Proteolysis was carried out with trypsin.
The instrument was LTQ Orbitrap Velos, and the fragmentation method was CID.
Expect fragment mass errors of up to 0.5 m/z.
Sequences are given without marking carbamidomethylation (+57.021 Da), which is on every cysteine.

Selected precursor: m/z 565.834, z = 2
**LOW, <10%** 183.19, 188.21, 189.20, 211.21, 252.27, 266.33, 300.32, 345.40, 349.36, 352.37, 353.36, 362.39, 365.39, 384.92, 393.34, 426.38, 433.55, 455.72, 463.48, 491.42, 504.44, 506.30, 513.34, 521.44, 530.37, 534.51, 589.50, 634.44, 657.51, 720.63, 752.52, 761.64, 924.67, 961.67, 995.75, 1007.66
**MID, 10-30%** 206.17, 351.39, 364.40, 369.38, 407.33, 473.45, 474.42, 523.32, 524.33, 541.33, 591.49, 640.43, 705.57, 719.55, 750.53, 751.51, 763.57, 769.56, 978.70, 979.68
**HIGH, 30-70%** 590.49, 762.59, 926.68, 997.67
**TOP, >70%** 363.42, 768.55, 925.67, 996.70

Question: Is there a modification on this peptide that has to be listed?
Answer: Yes. Mods: a heavy SILAC label on K1 and a heavy SILAC label on K10.

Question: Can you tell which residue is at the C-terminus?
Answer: Lysine (K).

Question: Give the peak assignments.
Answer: {"266.33": "y2", "363.42": "y3", "491.42": "y4", "590.49": "y5", "705.57": "y6", "762.59": "y7", "925.67": "y8", "463.48": "y8^2+", "996.70": "y9", "206.17": "b2", "369.38": "b3", "426.38": "b4", "541.33": "b5", "640.43": "b6", "768.55": "b7", "433.55": "b8^2+", "978.70": "b9", "345.40": "y3-H2O", "473.45": "y4-H2O", "474.42": "y4-NH3", "188.21": "b2-H2O", "189.20": "b2-NH3", "351.39": "b3-H2O", "523.32": "b5-H2O", "750.53": "b7-H2O", "751.51": "b7-NH3", "961.67": "b9-NH3", "364.40": "y3 isotope", "591.49": "y5 isotope", "752.52": "b7-NH3 isotope", "763.57": "y7 isotope", "769.56": "b7 isotope", "926.68": "y8 isotope", "997.67": "y9 isotope"}

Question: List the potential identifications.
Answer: K(+6)AYGDVQPLK(+6)
Reliability: 0.99

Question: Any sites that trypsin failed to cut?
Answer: Zero.

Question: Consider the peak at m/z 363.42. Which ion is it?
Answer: m/z 363.42 = y3; the last 3 residues (PLK), charge 1+.

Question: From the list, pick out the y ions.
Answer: y2, y3, y4, y5, y6, y7, y8 and y9.